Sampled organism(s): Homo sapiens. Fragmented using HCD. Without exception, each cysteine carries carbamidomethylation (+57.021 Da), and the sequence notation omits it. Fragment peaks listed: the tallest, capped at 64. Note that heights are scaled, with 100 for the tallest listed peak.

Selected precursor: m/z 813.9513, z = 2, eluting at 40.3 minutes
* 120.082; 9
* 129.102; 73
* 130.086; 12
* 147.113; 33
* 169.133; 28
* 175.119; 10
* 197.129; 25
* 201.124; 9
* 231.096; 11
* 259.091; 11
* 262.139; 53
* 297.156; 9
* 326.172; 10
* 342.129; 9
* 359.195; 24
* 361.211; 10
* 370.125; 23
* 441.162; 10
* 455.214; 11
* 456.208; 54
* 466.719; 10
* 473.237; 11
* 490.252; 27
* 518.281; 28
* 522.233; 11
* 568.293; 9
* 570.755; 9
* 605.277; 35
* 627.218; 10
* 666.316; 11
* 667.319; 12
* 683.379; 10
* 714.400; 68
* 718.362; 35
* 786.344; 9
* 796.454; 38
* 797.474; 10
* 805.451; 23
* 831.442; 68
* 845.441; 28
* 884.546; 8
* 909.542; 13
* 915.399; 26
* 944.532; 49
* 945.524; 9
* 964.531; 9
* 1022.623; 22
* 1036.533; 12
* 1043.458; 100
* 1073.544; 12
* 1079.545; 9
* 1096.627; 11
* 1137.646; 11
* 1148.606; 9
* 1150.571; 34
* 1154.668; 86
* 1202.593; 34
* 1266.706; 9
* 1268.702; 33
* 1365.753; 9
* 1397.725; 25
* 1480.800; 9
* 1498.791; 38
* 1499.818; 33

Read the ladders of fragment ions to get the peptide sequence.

Precursor (2+) at m/z 813.9513: neutral mass 1625.888 Da.

Stepping through the y ions from the C-terminus, beginning from water plus a proton (19.018):
y1 147.113: +128.095 = K
y2 262.139: +115.026 = D
y3 361.211: +99.072 = V
y4 490.252: +129.041 = E
y5 605.277: +115.025 = D
y6 718.362: +113.085 = L/I
y7 831.442: +113.080 = L/I
y8 944.532: +113.090 = L/I
y10 1154.668: +210.136 = a gap that fits L/I + P (order open)
y11 1268.702: +114.034 = N
y12 1397.725: +129.023 = E
y13 1498.791: +101.066 = T
Intact peptide (MH+) less the final y ion: 128.10 = K

b ions in order from the N-terminus, measured from a proton (1.007):
b? 359.195: +358.188 = unidentified residues
b? 473.237: +114.042 = N
b? 683.379: +210.142 = a gap that fits L/I + P (order open)
b? 796.454: +113.075 = L/I
b? 909.542: +113.088 = L/I
b? 1022.623: +113.081 = L/I
b? 1137.646: +115.023 = D
b? 1266.706: +129.060 = E
b? 1480.800: +214.094 = a gap that fits D + V (order open)
MH+ - H2O - last b ion: 128.08 = K

Result: KTEN<gap 210.142>LLLDEVDK, incomplete where a mass is shown. L stands for leucine or isoleucine, which have the same mass.

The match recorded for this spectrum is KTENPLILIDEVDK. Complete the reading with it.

- PL: calculated 210.137, observed 210.142
Calculated mass 1625.888 Da; observed 1625.888 Da.

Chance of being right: 0.99
Peak annotations: 147.113 = y1, 262.139 = y2, 361.211 = y3, 490.252 = y4, 605.277 = y5, 718.362 = y6, 831.442 = y7, 944.532 = y8, 1154.668 = y10, 1268.702 = y11, 1397.725 = y12, 1498.791 = y13, 359.195 = b3, 473.237 = b4, 683.379 = b6, 796.454 = b7, 909.542 = b8, 1022.623 = b9, 1137.646 = b10, 1266.706 = b11, 1365.753 = b12, 1480.800 = b13, 129.102 = y1-H2O, 130.086 = y1-NH3, 456.208 = b4-NH3, 805.451 = p-NH3^2, 231.096 = int TE